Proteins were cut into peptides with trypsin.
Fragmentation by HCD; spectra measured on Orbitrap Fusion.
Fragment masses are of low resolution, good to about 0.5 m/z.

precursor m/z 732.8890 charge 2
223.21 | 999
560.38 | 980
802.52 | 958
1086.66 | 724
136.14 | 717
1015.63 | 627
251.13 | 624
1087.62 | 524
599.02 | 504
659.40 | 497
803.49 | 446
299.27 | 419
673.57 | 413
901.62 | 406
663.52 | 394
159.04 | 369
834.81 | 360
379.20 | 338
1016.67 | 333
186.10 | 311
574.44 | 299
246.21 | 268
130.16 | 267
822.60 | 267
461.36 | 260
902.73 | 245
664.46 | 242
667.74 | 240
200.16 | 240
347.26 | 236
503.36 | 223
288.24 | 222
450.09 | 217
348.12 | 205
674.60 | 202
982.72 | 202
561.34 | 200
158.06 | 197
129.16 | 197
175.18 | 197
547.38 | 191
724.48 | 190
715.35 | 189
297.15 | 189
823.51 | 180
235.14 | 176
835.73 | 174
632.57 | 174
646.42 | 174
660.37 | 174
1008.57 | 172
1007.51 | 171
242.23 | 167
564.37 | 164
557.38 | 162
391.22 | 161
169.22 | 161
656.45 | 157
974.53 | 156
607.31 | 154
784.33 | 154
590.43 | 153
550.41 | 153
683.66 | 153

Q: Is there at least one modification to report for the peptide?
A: None to report.

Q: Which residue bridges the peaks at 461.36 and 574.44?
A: Difference 113.08, in line with leucine or isoleucine (L/I) (residue mass 113.08).

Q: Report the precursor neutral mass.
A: 1463.763 Da. Working: subtract the proton mass 1.00728 from the m/z, then multiply by 2.

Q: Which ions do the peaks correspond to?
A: 129.16 = y(1)-H2O, 130.16 = y(1)-NH3, 136.14 = Y immonium, 223.21 = a(2), 246.21 = y(2), 251.13 = b(2), 347.26 = y(3), 379.20 = b(3), 461.36 = y(4), 557.38 = y(5)-NH3, 564.37 = b(5), 574.44 = y(5), 646.42 = b(6)-NH3, 656.45 = y(6)-NH3, 673.57 = y(6), 674.60 = y(6) 13C, 802.52 = y(7), 803.49 = y(7) 13C, 901.62 = y(8), 902.73 = y(8) 13C, 1015.63 = y(9), 1016.67 = y(9) 13C, 1086.66 = y(10), 1087.62 = y(10) 13C

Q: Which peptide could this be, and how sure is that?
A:
* SYQANVEVLNTVK | 0.99